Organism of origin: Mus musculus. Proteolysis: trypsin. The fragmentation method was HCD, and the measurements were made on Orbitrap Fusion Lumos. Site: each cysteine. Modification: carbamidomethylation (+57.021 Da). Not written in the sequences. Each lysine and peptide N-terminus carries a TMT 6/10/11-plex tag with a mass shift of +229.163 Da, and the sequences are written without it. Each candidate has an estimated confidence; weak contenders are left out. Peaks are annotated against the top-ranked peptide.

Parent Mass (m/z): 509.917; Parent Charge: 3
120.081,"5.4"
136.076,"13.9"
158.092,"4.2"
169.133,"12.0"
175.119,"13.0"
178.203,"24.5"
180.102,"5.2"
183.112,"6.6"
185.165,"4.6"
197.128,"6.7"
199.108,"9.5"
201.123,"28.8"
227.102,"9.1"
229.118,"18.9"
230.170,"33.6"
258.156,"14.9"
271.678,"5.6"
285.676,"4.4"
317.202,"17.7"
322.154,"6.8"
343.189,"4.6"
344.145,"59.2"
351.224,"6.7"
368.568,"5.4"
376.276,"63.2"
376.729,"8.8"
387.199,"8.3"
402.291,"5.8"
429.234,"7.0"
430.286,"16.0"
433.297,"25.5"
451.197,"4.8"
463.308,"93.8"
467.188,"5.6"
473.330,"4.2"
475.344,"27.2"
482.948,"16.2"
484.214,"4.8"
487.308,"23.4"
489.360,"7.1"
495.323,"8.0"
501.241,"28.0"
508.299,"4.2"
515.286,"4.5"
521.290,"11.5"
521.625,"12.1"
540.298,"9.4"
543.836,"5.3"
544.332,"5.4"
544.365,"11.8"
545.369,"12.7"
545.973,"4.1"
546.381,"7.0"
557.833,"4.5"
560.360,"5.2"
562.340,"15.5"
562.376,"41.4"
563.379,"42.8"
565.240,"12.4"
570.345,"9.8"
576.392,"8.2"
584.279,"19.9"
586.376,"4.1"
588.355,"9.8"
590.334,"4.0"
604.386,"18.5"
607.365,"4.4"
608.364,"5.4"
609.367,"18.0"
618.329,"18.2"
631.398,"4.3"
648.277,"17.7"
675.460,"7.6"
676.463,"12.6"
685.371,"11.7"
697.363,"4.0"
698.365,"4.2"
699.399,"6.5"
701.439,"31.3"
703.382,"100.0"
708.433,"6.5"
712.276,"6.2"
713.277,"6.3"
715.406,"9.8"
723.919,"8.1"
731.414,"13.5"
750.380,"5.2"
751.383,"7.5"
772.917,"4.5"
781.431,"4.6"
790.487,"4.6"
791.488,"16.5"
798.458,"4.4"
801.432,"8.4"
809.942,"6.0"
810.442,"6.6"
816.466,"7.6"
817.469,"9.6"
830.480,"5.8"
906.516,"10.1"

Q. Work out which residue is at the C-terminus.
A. Arginine, symbol R.

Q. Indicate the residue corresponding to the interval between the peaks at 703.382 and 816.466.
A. The residue matching the gap of 113.084 is leucine or isoleucine (L/I), residue mass 113.084.

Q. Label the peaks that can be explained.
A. y1 +R = 175.12 | y2 +M(+15.99) = 322.15 | y3 +E = 451.20 | y4 +N = 565.24 | y5 +M(+15.99) = 712.28 | b1 +S = 317.20 | b2 +L = 430.29 | b3 +G = 487.31 | b4 +T = 588.36 | b5 +D = 703.38 | b6 +L = 816.47 | y1-NH3 = 158.09 | y2-CH4SO = 258.16 | y3-CH4SO = 387.20 | y4-CH4SO = 501.24 | y5-CH4SO = 648.28 | b4-H2O = 570.35 | b5-H2O = 685.37 | b6-H2O = 798.46 | a2 = 402.29 | a4 = 560.36 | tag ion = 230.17

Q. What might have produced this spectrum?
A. SLGTDLM(+15.99)NEM(+15.99)R (99%)

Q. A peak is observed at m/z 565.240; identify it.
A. What appears at m/z 565.240 is y4, namely the last 4 residues (NEMR), charge 1+.

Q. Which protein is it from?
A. Integrin beta-1 (Itgb1, P09055), residues 164 to 174.

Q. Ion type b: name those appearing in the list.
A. b1, b2, b3, b4, b5 and b6.

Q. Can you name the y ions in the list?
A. y1, y2, y3, y4 and y5.